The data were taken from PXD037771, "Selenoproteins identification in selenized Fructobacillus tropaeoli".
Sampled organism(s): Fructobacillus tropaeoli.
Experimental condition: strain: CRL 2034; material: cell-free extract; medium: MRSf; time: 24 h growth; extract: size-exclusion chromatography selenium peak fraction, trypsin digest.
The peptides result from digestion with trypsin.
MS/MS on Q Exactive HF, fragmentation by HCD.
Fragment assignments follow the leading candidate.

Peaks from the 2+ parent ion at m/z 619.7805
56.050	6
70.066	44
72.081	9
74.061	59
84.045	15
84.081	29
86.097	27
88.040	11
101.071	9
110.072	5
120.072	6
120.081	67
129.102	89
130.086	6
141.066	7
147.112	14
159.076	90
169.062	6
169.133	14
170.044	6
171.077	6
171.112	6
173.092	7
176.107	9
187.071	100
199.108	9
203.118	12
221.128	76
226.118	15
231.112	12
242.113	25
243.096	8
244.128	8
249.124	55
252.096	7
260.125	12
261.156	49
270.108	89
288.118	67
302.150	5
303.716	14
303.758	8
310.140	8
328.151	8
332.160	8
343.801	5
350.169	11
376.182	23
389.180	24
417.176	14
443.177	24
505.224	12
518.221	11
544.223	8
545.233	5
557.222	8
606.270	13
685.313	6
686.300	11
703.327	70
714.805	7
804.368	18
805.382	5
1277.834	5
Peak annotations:
- y1, 147.11
- y2, 261.16
- y3, 376.18
- y4, 505.22
- y5, 606.27
- y6, 703.33
- y7, 804.37
- b2, 187.07
- b3, 288.12
- y1-H2O, 129.10
- y1-NH3, 130.09
- y2-NH3, 244.13
- y6-H2O, 685.31
- y6-NH3, 686.30
- b2-H2O, 169.06
- b3-H2O, 270.11
- b4-H2O, 417.18
- b5-H2O, 518.22
- a1, 88.04
- a2, 159.08
- a3, 260.13
- int TP-CO, 171.11
- int AT, 173.09
- int TP, 199.11
- int TF-CO, 221.13
- int TF-H2O, 231.11
- int TF, 249.12
- int PTE-H2O, 310.14
- int PTE, 328.15
- int TFT-H2O, 332.16
- int TFT, 350.17
- int PTED, 443.18
- int PTEDN, 557.22
- imm. P, 70.07
- imm. T, 74.06
- imm. E-H2O, 84.05
- imm. K-NH3, 84.08
- imm. F, 120.08
Plausible peptides:
* DATFTPTEDNK (prob. 0.99)
Calculated monoisotopic mass: 1237.5463 Da
Species: Fructobacillus tropaeoli
Order taken from the database: D1-A2